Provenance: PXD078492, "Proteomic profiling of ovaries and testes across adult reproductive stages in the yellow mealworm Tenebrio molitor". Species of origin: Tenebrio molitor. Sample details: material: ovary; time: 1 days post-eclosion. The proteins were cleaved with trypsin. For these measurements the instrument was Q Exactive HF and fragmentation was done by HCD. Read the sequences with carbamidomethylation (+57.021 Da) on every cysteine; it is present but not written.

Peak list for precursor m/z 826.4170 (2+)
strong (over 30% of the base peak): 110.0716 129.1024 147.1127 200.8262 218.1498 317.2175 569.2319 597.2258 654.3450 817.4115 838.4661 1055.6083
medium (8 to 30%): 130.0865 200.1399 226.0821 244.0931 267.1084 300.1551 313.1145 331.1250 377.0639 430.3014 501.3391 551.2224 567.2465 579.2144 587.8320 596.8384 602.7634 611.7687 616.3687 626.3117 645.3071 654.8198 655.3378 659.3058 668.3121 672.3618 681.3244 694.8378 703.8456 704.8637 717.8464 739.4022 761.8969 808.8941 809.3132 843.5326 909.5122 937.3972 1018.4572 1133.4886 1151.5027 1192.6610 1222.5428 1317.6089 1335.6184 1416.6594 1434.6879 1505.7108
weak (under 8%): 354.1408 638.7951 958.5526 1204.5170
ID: ENSEHPDKVDALVAK
Est. probability: 0.99
Modified residues: none
Theoretical neutral mass: 1650.8213 Da
Share of listed intensity explained: 77%
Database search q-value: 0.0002
From protein: 12 kDa hemolymph protein b (Q7YWD7)
Peaks accounted for:
110.0716: imm H
129.1024: y1-H2O
130.0865: y1-NH3
147.1127: y1
200.1399: y2-H2O
218.1498: y2
226.0821: b2-H2O
244.0931: b2
267.1084: internal EH
300.1551: internal DAL
313.1145: b3-H2O
317.2175: y3
331.1250: b3
354.1408: internal SEH
430.3014: y4
501.3391: y5
567.2465: b10-H2O^2
569.2319: a5
579.2144: b5-H2O
587.8320: y11-H2O^2
596.8384: y11^2
597.2258: b5
602.7634: b11-H2O^2
611.7687: b11^2
616.3687: y6
626.3117: internal PDKVDA
659.3058: b12-H2O^2
668.3121: b12^2
717.8464: b13^2
761.8969: y14^2
809.3132: b7
817.4115: precursor-H2O^2
843.5326: y8
937.3972: b8
958.5526: y9
1018.4572: b9-H2O
1055.6083: y10
1133.4886: b10-H2O
1151.5027: b10
1192.6610: y11
1204.5170: b11-H2O
1222.5428: b11
1317.6089: b12-H2O
1335.6184: b12
1416.6594: b13-H2O
1434.6879: b13
1505.7108: b14